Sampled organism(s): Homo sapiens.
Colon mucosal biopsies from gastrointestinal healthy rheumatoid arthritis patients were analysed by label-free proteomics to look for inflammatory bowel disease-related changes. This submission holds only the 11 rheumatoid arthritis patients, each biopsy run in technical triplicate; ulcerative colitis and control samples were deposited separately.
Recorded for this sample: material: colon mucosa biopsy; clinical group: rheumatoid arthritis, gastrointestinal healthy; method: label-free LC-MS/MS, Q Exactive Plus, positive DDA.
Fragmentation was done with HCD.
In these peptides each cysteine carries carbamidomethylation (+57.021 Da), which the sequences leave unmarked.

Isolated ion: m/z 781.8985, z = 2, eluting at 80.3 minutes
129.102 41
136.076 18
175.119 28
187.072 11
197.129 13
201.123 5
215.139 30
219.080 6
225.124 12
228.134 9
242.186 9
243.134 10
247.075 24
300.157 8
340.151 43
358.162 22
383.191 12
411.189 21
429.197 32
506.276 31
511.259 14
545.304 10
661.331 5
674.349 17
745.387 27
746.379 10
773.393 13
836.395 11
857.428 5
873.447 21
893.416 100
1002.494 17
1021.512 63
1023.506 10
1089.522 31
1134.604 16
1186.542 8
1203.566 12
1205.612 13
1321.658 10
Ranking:
  EIDALKGTNDSLMR	near certain
Modifications: none
Formula: C64H111N19O24S
Calculated mass: 1561.7770 Da
Precursor mass error: +3.5 ppm
Share of listed intensity explained: 59%
Bond coverage: 8 of 13
Species: Homo sapiens
Order not fixed by the main ion series: E1-I2, T8-D10, S11-M13
Labelled peaks: 175.119 y1 | 506.276 y4 | 836.395 y7 | 893.416 y8 | 1021.512 y9 | 511.259 y9++ | 1134.604 y10 | 243.134 b2 | 358.162 b3 | 429.197 b4 | 225.124 b2-H2O | 340.151 b3-H2O | 411.189 b4-H2O | 215.139 a2 | 187.072 internal DA | 201.123 internal SL | 242.186 internal LK | 300.157 internal IDA